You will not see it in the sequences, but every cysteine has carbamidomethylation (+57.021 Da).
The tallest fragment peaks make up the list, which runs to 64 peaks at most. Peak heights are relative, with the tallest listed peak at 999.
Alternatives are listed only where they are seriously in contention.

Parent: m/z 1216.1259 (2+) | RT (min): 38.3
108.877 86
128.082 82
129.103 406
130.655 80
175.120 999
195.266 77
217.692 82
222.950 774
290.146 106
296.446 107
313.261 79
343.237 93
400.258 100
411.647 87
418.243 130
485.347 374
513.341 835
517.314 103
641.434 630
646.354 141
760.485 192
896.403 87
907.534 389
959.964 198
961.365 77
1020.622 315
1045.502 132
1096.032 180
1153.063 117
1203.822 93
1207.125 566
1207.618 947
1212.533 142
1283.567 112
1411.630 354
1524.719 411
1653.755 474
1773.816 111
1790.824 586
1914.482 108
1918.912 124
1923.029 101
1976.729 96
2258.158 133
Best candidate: KLTGIKHELQANCYEEVKDR [99%]
Chemical formula: C104H171N31O34S
Calculated monoisotopic mass: 2430.2325 Da
Bond coverage: 14 of 19
Protein: Cofilin-1 (CFL1, P23528)
Protein's organism: Homo sapiens
Precursor neutral mass: 2430.237 Da
Stretches of unproven order: K1-T3, N12-E15
Peak assignments:
175.120: y1
290.146: y2
343.237: b3
400.258: b4
418.243: y3
485.347: a5
513.341: b5
517.314: y4
641.434: b6
646.354: y5
760.485: b7-18
907.534: b8
959.964: y15^2
1020.622: b9
1207.125: precursor-18^2
1207.618: precursor-17^2
1212.533: y9
1283.567: y10
1411.630: y11
1524.719: y12
1653.755: y13
1790.824: y14
1918.912: y15

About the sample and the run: organism=Homo sapiens. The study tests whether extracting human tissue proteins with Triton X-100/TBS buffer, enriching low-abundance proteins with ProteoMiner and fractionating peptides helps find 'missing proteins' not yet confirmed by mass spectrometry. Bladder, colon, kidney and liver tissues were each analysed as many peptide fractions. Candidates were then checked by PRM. Experimental condition: material: bladder tissue; method: LC-MS/MS, Q Exactive HF. Digestion was done with trypsin. Fragmentation mode: HCD.